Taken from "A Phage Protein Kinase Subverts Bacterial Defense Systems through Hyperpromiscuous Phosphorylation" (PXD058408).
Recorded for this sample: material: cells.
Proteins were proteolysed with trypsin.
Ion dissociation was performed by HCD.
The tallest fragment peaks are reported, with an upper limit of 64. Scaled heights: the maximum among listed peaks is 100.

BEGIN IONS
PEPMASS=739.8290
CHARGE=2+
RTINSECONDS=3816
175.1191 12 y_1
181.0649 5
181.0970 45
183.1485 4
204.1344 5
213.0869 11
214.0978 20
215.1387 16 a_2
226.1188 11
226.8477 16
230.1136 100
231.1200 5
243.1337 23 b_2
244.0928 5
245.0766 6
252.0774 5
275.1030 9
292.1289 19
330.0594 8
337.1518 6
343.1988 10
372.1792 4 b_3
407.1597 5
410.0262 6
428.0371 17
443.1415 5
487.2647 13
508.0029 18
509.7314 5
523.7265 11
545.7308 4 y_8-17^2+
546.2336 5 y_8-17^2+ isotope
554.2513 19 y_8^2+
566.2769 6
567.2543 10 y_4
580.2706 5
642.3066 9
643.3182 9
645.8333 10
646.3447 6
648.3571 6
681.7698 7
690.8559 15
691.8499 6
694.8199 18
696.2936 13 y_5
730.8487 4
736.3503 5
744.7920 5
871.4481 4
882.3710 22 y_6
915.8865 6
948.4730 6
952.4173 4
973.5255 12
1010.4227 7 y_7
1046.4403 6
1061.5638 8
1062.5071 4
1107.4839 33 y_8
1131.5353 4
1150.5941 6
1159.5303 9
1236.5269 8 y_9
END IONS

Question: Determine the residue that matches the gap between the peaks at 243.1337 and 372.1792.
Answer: The two peaks differ by 129.0455; this matches glutamate (E), residue mass 129.0426.

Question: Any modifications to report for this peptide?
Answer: No, there is none to report.

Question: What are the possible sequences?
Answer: IEEPQWENYDR
Estimated confidence: 99%
Other candidates: none found

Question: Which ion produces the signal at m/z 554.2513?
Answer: For m/z 554.2513, the assignment is y_8^2+: the last 8 residues (PQWENYDR), charge 2+.

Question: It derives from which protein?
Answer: Protoporphyrinogen IX dehydrogenase [quinone] (hemG, P0ACB6), residues 40 to 50.

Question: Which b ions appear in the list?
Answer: b2 and b3.